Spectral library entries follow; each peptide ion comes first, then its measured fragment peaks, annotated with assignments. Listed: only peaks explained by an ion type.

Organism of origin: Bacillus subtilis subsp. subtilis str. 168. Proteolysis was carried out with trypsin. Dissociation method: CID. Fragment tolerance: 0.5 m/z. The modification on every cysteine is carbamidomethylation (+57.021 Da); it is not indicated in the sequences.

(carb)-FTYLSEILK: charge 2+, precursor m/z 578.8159
274.15 (2) (b2-H2O) / 292.15 (3) (b2) / 373.35 (2) (y3) / 437.26 (5) (b3-H2O) / 455.19 (6) (b3) / 502.39 (8) (y4) / 568.35 (9) (b4) / 569.87 (100) (p-H2O²⁺) / 589.38 (14) (y5) / 655.44 (6) (b5)
702.53 (13) (y6) / 865.57 (10) (y7) / 897.54 (3) (b7) / 966.63 (7) (y8) / 1010.62 (6) (b8)
Match confidence: high, 90%